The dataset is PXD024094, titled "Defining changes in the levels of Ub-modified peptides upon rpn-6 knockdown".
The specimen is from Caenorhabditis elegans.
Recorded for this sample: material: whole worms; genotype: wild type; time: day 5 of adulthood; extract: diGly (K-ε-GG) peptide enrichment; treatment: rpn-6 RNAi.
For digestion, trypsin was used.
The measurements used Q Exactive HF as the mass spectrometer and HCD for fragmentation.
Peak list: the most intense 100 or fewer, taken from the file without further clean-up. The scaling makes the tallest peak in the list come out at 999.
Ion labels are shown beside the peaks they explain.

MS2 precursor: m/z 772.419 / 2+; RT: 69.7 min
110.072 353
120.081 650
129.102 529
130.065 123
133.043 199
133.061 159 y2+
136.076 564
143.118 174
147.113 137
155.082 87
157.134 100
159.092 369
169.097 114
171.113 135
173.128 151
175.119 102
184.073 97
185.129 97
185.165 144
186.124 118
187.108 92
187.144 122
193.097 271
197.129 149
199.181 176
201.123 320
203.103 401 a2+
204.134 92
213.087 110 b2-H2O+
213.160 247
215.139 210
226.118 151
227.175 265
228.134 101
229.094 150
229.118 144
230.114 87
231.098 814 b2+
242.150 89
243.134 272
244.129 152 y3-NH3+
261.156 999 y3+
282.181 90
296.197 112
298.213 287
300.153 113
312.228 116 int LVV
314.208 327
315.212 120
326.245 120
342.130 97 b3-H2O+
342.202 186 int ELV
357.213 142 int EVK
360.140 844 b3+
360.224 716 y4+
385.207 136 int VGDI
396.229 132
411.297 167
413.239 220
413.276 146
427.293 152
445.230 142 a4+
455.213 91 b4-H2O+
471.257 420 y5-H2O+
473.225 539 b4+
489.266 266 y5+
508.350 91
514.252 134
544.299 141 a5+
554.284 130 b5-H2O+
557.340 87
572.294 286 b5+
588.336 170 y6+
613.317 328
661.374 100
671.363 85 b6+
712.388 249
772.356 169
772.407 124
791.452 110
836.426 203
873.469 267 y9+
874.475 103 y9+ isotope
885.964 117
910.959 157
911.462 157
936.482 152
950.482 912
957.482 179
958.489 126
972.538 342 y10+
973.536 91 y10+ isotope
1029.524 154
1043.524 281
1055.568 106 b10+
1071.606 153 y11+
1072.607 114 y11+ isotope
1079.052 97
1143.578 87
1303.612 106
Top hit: TEELVVGDIVEVKGG
Est. probability: 0.90
Alternatives: none found
Chemical formula: C67H114N16O25 | Calculated mass: 1542.8141 Da | Cleavages seen: 10 of 14 | Source protein: Sodium/potassium-transporting ATPase subunit alpha (eat-6, Q27461) | Location: 160-174 | Specificity: one end was not made by the enzyme